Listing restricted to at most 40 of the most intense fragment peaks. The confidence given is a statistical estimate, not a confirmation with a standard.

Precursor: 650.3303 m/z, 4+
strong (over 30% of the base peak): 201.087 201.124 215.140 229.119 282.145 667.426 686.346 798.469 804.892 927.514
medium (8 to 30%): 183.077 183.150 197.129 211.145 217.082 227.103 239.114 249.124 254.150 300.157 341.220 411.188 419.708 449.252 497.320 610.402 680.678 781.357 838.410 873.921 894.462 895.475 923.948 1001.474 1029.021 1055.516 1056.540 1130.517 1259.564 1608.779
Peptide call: EAVELPLTHPEYYEEMGIRPPK
Conf.: 99%
Error: +3.3 ppm
Intensity explained: 73%
Backbone bonds with an ion: 11 of 21
Stretches of unproven order: E1-A2, E4-L5, P6-L7, T8-H9, P10-E14, P20-K22
Fragment annotation: 183.077 b2-H2O; 183.150 internal LP-CO; 197.129 internal LT-H2O; 201.087 b2; 201.124 internal VE-CO; 211.145 internal LP; 215.140 internal LT; 227.103 internal PE; 229.119 internal VE; 239.114 internal TH; 282.145 b3-H2O; 300.157 b3; 341.220 y3; 411.188 b4-H2O; 449.252 internal PLTH; 497.320 y4; 610.402 y5; 667.426 y6; 686.346 y17+++; 798.469 y7; 804.892 y13++; 923.948 y15++; 927.514 y8; 1029.021 y17++; 1608.779 y13

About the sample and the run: The digest was prepared with trypsin. Fragmentation mode: HCD.